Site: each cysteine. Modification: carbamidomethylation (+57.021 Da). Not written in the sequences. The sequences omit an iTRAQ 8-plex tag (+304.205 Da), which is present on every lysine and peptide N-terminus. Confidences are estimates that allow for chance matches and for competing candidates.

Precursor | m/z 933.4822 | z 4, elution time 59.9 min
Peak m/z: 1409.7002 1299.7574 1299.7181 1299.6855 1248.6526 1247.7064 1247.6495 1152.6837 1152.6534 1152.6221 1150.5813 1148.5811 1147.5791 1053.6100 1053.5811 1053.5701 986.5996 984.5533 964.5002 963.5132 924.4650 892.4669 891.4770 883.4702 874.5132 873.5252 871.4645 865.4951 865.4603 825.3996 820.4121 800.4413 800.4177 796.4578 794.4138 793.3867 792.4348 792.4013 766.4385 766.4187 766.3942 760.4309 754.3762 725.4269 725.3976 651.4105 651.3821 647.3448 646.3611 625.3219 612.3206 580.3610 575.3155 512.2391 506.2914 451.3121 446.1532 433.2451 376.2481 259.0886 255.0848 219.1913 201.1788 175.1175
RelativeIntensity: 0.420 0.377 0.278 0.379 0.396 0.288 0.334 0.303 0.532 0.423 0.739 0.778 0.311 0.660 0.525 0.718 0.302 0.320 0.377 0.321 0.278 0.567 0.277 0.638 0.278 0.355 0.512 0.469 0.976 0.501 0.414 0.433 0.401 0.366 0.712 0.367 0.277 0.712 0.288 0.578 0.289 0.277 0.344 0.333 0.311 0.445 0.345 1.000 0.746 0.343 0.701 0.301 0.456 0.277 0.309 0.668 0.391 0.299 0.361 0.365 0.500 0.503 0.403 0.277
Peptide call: GYSIASLGVFPGVEELEAVVSNEDVVN(deam)AEK
P(correct): 85%
Runners-up: -
Modified residues: deamidation on N27 | Chemical formula: C152[13C]14H264N38[15N]2O56 | Matched intensity: 28% | Cleavages seen: 13 of 29 | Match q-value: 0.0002 | Observed mass: 3729.900 Da
Identified fragments:
451.3121	y1
580.3610	y2
651.4105	y3
766.4187	y4
865.4951	y5
433.2451	y5^2
1409.7002	y10
612.3206	b3
725.4269	b4
796.4578	b5
883.4702	b6
1053.5811	b8
1152.6534	b9
1299.7181	b10
865.4603	b6-18
446.1532	internal SNED

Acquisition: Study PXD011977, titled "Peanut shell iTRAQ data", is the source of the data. Sampled organism(s): Arachis hypogaea. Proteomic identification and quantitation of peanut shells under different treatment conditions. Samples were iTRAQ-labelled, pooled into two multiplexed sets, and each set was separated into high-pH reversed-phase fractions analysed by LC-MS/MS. Sample conditions: run type: fraction series; material: shell; extract: high-pH reversed-phase peptide fraction; itraq channels: mixed treatment conditions. Peptides were generated by digestion with trypsin. Instrument of acquisition: TripleTOF 5600.